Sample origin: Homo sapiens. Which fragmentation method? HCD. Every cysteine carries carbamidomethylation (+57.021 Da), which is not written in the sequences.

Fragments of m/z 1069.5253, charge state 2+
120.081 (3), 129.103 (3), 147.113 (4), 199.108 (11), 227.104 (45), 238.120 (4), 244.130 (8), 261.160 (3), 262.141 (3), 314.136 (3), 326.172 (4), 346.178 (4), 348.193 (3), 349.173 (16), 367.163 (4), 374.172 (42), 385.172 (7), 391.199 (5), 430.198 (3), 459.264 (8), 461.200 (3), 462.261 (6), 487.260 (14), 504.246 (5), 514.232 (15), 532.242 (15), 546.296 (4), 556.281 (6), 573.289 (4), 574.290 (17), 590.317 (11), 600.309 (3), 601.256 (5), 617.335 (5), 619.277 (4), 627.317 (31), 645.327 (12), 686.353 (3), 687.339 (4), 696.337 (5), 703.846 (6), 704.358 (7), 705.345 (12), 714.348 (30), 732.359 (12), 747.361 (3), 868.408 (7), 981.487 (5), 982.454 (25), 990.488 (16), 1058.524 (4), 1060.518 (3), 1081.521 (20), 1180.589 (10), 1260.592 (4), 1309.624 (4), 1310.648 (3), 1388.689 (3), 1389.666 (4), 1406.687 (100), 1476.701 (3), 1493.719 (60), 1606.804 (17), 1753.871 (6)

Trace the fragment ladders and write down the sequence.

Taking the precursor at m/z 1069.5253 with its charge of 2+, we get a neutral mass of 2137.036 Da.

y ions read from the C-terminal end; the starting point is water plus a proton (19.018):
y1 147.113: +128.095 = K
y2 262.141: +115.028 = D
y3 349.173: +87.032 = S
y4 462.261: +113.088 = L/I
y5 590.317: +128.056 = Q
y6 705.345: +115.028 = D
y7 868.408: +163.063 = Y
y8 982.454: +114.046 = N
y9 1081.521: +99.067 = V
y10 1180.589: +99.068 = V
y11 1309.624: +129.035 = E
y12 1406.687: +97.063 = P
y13 1493.719: +87.032 = S
y14 1606.804: +113.085 = L/I
y15 1753.871: +147.067 = F
Delta mass, final y ion to intact peptide (MH+): 384.17 = a gap, not read here

Start at 1.007 (a proton) and follow the b series from the N-terminus:
b 385.172: +384.165 = a gap, not read here
b 532.242: +147.070 = F
b 645.327: +113.085 = L/I
b 732.359: +87.032 = S

Partial sequence: [384.165]FLSPEVVNYDQLSDK. Leu and Ile weigh the same, so both are written L.

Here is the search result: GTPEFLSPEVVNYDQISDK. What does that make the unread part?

GTPE accounts for the 384.165 gap (calc. 384.164).
The peptide's calculated mass is 2137.022 Da.

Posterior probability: 0.99
Annotated peaks: 120.08 is imm. F; 129.10 is y1-18; 147.11 is y1; 199.11 is internal-TP; 227.10 is internal-PE; 238.12 is b3-18; 244.13 is y2-18; 261.16 is internal-FL; 262.14 is y2; 314.14 is internal-SPE; 326.17 is internal-PEV; 348.19 is internal-FLS; 349.17 is y3; 367.16 is b4-18; 374.17 is internal-PEF; 385.17 is b4; 462.26 is y4; 487.26 is internal-PEFL; 504.25 is a5; 514.23 is b5-18; 532.24 is b5; 573.29 is y5-17; 574.29 is internal-PEFLS; 590.32 is y5; 617.34 is a6; 627.32 is b6-18; 645.33 is b6; 687.34 is y6-18; 703.85 is y12(2+); 705.35 is y6; 714.35 is b7-18; 732.36 is b7; 747.36 is y13(2+); 868.41 is y7; 981.49 is y17-18(2+); 982.45 is y8; 990.49 is y17(2+); 1060.52 is precursor-18(2+); 1081.52 is y9; 1180.59 is y10; 1309.62 is y11; 1389.67 is y12-17; 1406.69 is y12; 1476.70 is y13-17; 1493.72 is y13; 1606.80 is y14; 1753.87 is y15